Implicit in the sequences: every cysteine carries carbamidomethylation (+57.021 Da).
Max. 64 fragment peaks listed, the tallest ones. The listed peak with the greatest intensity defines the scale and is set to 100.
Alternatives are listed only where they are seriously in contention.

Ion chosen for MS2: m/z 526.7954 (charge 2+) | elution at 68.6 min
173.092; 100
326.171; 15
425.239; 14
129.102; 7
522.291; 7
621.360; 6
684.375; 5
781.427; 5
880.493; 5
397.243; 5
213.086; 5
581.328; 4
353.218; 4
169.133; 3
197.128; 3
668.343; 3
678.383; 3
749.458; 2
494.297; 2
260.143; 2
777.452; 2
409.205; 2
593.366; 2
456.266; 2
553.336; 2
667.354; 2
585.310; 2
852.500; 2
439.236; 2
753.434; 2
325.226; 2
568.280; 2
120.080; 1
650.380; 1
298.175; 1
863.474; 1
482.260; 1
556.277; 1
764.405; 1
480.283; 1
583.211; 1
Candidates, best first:
  MKPVPDLVPG 99%
Chemical formula: C48H81N11O13S
Theoretical neutral mass: 1051.5736 Da
Precursor mass error: +2.5 ppm
Share of listed intensity explained: 79%
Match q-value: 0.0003
Taxon: Homo sapiens
Peak annotations:
173.092; 100 <y2>
326.171; 15 <internal PDL>
425.239; 14 <internal VPDL>
129.102; 7 <none>
522.291; 7 <internal PVPDL>
621.360; 6 <internal PVPDLV>
684.375; 5 <none>
781.427; 5 <b7>
880.493; 5 <b8>
397.243; 5 <none>
213.086; 5 <internal PD>
581.328; 4 <none>
353.218; 4 <none>
169.133; 3 <internal PV-CO>
197.128; 3 <internal PV>
668.343; 3 <b6>
678.383; 3 <y7-H2O>
749.458; 2 <none>
494.297; 2 <none>
260.143; 2 <b2>
777.452; 2 <none>
409.205; 2 <internal PVPD>
593.366; 2 <none>
456.266; 2 <b4>
553.336; 2 <none>
667.354; 2 <none>
585.310; 2 <none>
852.500; 2 <a8>
439.236; 2 <b4-NH3>
753.434; 2 <a7>
325.226; 2 <internal KPV>
568.280; 2 <none>
120.080; 1 <none>
650.380; 1 <none>
298.175; 1 <none>
863.474; 1 <b8-NH3>
482.260; 1 <y5-H2O>
556.277; 1 <none>
764.405; 1 <b7-NH3>
480.283; 1 <none>
583.211; 1 <none>

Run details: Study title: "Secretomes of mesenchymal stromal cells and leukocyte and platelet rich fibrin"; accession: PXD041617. The material is from Homo sapiens. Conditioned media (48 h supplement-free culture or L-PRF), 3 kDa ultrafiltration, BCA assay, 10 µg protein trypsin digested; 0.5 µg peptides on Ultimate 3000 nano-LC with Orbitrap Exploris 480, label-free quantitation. The sample: material: L-PRF conditioned medium; extract: conditioned medium, 3 kDa ultrafiltration. Enzyme: trypsin. These are HCD spectra.